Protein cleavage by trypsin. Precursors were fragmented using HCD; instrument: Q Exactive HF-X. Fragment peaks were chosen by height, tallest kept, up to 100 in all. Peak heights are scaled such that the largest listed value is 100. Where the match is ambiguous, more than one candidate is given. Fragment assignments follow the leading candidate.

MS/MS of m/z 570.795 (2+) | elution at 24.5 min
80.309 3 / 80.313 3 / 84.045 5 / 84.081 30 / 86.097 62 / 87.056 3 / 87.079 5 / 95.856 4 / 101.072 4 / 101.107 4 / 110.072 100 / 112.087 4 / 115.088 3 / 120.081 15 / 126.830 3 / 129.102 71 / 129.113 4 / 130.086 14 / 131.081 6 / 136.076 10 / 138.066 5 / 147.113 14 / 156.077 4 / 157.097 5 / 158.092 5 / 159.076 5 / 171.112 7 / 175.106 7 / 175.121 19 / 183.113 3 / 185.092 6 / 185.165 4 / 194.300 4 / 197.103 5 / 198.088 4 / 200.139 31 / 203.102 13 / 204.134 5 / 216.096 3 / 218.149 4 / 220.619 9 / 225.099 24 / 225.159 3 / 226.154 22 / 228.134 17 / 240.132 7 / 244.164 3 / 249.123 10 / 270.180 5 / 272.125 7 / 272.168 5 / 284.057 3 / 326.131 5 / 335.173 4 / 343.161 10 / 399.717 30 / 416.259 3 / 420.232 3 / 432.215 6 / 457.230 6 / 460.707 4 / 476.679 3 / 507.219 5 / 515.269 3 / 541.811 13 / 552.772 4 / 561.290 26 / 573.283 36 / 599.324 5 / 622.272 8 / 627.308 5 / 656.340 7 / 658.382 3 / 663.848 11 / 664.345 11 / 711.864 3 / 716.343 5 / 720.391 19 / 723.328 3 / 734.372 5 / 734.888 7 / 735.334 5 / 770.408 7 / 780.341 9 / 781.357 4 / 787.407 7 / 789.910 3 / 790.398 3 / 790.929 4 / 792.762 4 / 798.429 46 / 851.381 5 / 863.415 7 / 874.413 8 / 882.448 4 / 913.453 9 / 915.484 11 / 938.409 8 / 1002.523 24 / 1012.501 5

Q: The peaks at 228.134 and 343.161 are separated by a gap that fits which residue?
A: The step is 115.027; aspartate (D) has residue mass 115.027 and matches it.

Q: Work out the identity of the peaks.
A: 175.121 is y1 +R; 272.168 is y2 +P; 573.283 is y5 +PCT; 798.429 is y7 +PK; 399.717 is y7 2+; 913.453 is y8 +D; 457.230 is y8 2+; 228.134 is b2 +NI; 343.161 is b3 +D; 158.092 is y1-NH3; 326.131 is b3-NH3; 87.056 is a1; 200.139 is a2; 84.081 is imm. K-NH3; 86.097 is imm. L/I; 101.107 is imm. K; 112.087 is imm. R-NH3; 129.113 is imm. R

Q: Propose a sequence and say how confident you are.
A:
1. NIDPKPCTPR, 95%
Probably co-isolated: TTSAGTGGM[Oxidation]WR, charge 2, m/z 570.76; its peaks: 203.102 is b2; 622.272 is y5; 723.328 is y6; 780.341 is y7; 851.381 is y8; 938.409 is y9